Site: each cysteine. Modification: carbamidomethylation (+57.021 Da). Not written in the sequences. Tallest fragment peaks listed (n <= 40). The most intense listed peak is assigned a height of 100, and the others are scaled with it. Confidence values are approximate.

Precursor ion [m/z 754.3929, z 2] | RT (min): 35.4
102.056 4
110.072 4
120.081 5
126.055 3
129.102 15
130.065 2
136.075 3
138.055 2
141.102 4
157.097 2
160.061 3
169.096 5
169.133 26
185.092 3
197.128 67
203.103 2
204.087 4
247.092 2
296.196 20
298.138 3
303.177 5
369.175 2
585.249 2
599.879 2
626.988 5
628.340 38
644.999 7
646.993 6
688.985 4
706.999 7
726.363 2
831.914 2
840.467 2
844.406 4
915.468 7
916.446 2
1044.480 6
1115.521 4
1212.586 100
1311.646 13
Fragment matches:
102.056,E immonium
141.102,PA-28 internal
169.096,PA internal
169.133,a2
197.128,b2
296.196,b3
298.138,PAE internal
303.177,y2
369.175,PAEA internal
585.249,PAEATD internal
628.340,y5
844.406,y7
915.468,y8
1044.480,y9
1115.521,y10
1212.586,y11
1311.646,y12
Shortlist:
* PVVPAEATDPVEQR, probability 0.99
Chemical formula: C65H106N18O23; Theoretical neutral mass: 1506.7678 Da; Explained intensity: 78%; Protein: Cholecystokinin (Cck, P09240); Location: 22-35

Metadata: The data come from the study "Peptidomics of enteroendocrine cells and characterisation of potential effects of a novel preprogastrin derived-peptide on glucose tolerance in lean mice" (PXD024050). The sample material stems from Mus musculus. Note that the peptides were measured with no protease digestion. Source instrument: Q Exactive.